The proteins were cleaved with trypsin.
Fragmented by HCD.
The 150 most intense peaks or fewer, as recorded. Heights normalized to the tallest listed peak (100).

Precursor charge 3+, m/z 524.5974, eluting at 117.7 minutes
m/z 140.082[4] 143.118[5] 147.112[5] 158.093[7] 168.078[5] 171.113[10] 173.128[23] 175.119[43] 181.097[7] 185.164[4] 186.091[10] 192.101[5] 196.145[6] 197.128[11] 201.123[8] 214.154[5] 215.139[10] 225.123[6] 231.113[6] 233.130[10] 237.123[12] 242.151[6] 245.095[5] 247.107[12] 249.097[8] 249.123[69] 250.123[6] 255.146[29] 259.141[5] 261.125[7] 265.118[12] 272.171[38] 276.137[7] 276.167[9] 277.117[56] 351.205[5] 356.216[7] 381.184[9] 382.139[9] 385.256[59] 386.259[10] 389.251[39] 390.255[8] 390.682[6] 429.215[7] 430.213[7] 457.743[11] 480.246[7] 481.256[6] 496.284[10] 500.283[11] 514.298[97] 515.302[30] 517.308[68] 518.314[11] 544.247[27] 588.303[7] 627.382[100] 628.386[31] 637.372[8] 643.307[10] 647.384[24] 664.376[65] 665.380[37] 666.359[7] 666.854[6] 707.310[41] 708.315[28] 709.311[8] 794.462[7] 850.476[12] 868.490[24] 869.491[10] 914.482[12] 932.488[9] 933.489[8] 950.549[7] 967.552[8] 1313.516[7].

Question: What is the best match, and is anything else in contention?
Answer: FEYTVGTM[Oxidation]IELPR - 0.99

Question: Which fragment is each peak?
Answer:
- y1, 175.119
- y2, 272.171
- y3, 385.256
- y4, 514.298
- y5, 627.382
- y8, 932.488
- b2, 277.117
- y1-NH3, 158.093
- y2-NH3, 255.146
- y4-H2O, 496.284
- y8-CH4SO, 868.490
- y8-H2O, 914.482
- y8-H2O++, 457.743
- y9-CH4SO, 967.552
- a2, 249.123
- int. TV-CO, 173.128
- int. TV, 201.123
- int. YT-CO, 237.123
- int. YT-H2O, 247.107
- int. YT, 265.118
- int. IEL, 356.216
- y3 M+1, 386.259
- y4 M+1, 515.302
- y5 M+1, 628.386
- y8-CH4SO M+1, 869.491
- y8 M+1, 933.489
Another precursor seems to contribute: YPM[Oxidation]LADPTFQLTR, 3+, precursor 523.60. Ions: b2 261.125, y2 276.167, y3 389.251, y4 517.308, y5 664.376, b6 707.310